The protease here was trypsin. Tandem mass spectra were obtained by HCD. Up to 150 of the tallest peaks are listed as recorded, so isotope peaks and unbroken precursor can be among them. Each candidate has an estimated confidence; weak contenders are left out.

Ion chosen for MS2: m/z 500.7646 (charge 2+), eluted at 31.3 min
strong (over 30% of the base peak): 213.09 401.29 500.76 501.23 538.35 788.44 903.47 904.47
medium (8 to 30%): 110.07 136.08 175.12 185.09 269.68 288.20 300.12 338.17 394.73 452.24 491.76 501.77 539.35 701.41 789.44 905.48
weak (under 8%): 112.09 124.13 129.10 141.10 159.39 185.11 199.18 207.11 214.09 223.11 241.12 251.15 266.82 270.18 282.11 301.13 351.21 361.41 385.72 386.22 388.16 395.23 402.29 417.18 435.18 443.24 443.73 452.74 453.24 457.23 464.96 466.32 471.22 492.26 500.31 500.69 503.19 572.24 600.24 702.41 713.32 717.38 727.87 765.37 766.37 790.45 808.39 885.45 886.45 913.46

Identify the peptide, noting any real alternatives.
PDSYHLLR (99%)

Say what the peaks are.
110.07  imm(H)
112.09  imm(R-17)
136.08  imm(Y)
175.12  y1
185.09  a2
213.09  b2
214.09  b2 13C
251.15  int HL
269.68  y4^2
270.18  y4^2 13C
282.11  b3-18
288.20  y2
300.12  b3
301.13  b3 13C
351.21  y5^2
385.72  y6-18^2
386.22  y6-18^2 13C
388.16  int SYH
394.73  y6^2
395.23  y6^2 13C
401.29  y3
402.29  y3 13C
443.24  y7-18^2
443.73  y7-17^2
452.24  y7^2
452.74  y7^2 13C
453.24  y7^2 13C2
491.76  prec-18^2
492.26  prec-18^2 13C
500.76  prec^2
503.19  int DSYH
538.35  y4
539.35  y4 13C
572.24  a5
600.24  b5
701.41  y5
713.32  b6
788.44  y6
789.44  y6 13C
790.45  y6 13C2
886.45  y7-17
903.47  y7
904.47  y7 13C
905.48  y7 13C2

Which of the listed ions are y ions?
y1, y2, y3, y4, y5, y6 and y7.

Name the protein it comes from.
Sodium/glucose cotransporter 2 (SLC5A2, P31639), residues 260 to 267.

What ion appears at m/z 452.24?
Assignment for m/z 452.24: y7^2, i.e. the last 7 residues (DSYHLLR), charge 2+.